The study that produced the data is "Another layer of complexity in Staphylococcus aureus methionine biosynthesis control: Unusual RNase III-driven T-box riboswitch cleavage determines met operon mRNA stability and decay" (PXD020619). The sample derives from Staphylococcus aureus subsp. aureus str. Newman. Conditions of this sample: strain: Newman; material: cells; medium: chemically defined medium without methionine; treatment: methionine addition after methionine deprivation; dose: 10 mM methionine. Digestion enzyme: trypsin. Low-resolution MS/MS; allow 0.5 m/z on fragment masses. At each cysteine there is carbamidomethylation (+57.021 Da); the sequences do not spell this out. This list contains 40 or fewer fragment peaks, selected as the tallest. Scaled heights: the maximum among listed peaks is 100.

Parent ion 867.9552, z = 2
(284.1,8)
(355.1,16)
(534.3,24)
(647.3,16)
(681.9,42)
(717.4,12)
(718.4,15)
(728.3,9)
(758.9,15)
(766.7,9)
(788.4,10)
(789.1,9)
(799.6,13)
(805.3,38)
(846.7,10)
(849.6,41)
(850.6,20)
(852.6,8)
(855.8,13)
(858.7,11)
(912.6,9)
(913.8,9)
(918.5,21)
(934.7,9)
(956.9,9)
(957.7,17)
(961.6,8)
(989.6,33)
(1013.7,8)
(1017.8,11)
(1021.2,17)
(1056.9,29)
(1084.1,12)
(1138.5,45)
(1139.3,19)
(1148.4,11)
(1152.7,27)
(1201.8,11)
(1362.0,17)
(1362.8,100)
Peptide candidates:
1) AETAPLYALSAISYEK[+8.0142] 99%
Modified residues: a heavy SILAC label on K16 | Elemental formula: C73[13C]6H123N15[15N]2O26 | Mass error: -0.5 ppm | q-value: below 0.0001 | Protein's organism: Staphylococcus aureus | Measured neutral mass: 1733.896 Da | Residues the ladder does not order: A1-T3, P5-L6, S13-K16
Labelled peaks:
534.3,y4
647.3,y5
718.4,y6
805.3,y7
918.5,y8
989.6,y9
1152.7,y10
1362.8,y12
681.9,y12++
717.4,y13++
1201.8,b12
788.4,y7-NH3
758.9,y14-H2O++
355.1,b4-H2O
728.3,b7-H2O
912.6,b9-H2O
284.1,b3-H2O or y2